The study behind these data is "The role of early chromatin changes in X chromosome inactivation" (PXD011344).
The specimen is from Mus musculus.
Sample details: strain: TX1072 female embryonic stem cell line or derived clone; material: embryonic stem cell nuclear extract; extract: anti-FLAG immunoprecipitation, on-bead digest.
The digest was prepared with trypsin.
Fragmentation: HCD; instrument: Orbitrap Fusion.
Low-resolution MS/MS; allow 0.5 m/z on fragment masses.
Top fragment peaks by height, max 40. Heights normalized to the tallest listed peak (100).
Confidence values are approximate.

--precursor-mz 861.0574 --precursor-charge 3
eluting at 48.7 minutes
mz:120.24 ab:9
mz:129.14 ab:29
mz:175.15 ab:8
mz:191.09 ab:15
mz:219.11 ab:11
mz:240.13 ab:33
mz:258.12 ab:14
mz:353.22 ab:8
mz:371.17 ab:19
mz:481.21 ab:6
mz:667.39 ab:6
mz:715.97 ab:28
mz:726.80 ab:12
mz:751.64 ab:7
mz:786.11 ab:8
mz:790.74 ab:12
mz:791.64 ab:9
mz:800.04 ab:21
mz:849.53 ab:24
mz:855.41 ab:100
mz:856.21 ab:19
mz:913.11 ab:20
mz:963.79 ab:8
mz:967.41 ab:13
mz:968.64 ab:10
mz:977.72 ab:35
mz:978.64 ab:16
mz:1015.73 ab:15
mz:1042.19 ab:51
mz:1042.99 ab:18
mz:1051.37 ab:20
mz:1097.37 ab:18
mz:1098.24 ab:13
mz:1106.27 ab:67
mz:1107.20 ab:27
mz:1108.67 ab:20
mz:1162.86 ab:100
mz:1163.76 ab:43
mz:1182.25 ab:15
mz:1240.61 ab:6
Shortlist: {"FAFDACNDVPAPPKESSASEGADQK": 0.90}
Modifications: none
Error: +2.5 ppm
Cleavages seen: 9 of 24
Neutral mass: 2580.150 Da
Peak annotations: y13++ = 667.39; y14++ = 715.97; y15++ = 751.64; y16++ = 800.04; y17++ = 849.53; y19++ = 963.79; y20++ = 1015.73; y21++ = 1051.37; y23++ = 1182.25; b2 = 219.11; b4 = 481.21; y1-H2O = 129.14; y2-NH3 = 258.12; y21-H2O++ = 1042.19; a2 = 191.09; y22++ or y11 = 1108.67; precursor-H2O+++ = 855.41